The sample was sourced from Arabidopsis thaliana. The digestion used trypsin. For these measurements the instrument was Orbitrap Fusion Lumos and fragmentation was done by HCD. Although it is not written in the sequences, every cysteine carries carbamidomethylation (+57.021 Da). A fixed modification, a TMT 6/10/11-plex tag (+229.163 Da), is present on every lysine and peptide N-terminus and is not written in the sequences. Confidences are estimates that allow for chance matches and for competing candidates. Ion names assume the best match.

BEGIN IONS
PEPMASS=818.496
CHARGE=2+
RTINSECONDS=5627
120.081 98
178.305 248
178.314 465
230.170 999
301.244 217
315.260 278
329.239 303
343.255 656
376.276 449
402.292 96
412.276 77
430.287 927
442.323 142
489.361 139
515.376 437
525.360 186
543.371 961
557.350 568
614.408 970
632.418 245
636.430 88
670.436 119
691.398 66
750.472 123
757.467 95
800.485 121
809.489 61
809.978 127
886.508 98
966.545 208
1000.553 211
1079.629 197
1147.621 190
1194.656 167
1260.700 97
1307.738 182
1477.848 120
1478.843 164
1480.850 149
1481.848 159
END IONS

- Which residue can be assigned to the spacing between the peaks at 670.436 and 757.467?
  The separation is 87.031, consistent with serine (S) at residue mass 87.032.

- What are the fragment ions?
  120.081 = immonium F; 230.170 = intact tag; 301.244 = a1; 329.239 = b1; 376.276 = y1; 442.323 = b2; 489.361 = y2; 557.350 = b3; 636.430 = y3; 670.436 = b4; 750.472 = y4; 757.467 = b5; 809.489 = precursor-H2O(2+); 809.978 = precursor-NH3(2+); 886.508 = b6; 966.545 = y6; 1000.553 = b7; 1079.629 = y7; 1147.621 = b8; 1194.656 = y8; 1260.700 = b9; 1307.738 = y9

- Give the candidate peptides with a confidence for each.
  * VLDISENFIK: 0.90

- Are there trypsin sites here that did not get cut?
  Count: 0.

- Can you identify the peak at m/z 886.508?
  m/z 886.508 is assigned as b6, that is, the first 6 residues (VLDISE), charge 1+.

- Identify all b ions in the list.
  b1, b2, b3, b4, b5, b6, b7, b8 and b9.